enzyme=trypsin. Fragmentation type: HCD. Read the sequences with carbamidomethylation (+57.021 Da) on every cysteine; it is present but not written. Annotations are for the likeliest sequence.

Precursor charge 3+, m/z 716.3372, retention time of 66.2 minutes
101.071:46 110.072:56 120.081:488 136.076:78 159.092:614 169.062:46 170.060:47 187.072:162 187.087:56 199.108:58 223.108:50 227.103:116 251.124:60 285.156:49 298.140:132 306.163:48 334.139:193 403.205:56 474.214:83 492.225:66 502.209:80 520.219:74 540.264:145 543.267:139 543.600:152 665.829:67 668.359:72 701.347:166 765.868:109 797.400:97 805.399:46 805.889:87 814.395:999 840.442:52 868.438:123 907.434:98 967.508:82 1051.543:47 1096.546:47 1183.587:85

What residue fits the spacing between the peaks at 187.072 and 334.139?
Measured gap 147.067 versus residue mass 147.068: a match to phenylalanine (F).

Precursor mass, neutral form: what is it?
Computed: 2145.990 Da. Method: (m/z − 1.00728) × 3.

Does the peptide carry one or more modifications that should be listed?
No reportable modification.

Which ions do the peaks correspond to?
403.21 [y3], 540.26 [y4], 668.36 [y5], 797.40 [y6], 868.44 [y7], 967.51 [y8], 1096.55 [y9], 1183.59 [y10], 665.83 [y11++], 701.35 [y12++], 765.87 [y13++], 814.40 [y14++], 907.43 [y15++], 187.07 [b2], 334.14 [b3], 520.22 [b4], 805.89 [y14-NH3++], 169.06 [b2-H2O], 502.21 [b4-H2O], 492.23 [a4], 199.11 [int. PE-CO], 227.10 [int. PE], 298.14 [int. PEA], 110.07 [immonium H], 120.08 [immonium F], 159.09 [immonium W]

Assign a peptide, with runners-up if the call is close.
EGFWPEAFSEVAEKHNNR, 0.99

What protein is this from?
Probable RNA-binding protein EIF1AD (EIF1AD, Q8N9N8), residues 99 to 116.